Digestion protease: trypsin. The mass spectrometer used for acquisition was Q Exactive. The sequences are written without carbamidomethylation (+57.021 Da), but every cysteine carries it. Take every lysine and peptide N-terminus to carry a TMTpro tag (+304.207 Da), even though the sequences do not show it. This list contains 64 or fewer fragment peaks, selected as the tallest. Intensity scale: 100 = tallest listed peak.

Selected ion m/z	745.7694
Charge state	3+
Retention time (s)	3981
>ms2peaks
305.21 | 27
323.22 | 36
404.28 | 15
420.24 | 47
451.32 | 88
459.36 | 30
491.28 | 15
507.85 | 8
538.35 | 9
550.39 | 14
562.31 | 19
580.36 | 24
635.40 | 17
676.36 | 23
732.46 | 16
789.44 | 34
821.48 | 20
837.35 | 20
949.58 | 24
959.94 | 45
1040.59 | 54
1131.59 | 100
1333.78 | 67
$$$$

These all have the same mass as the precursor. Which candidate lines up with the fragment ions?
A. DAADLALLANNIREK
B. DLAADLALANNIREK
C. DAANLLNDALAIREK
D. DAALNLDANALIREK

Answer: C

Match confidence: 99%
Peak annotations: 1131.59 b8, 451.32 y1, 1333.78 y9, 420.24 b1, 789.44 b5, 305.21 cleaved tag, 580.36 y2, 676.36 b4, 562.31 b3, 491.28 b2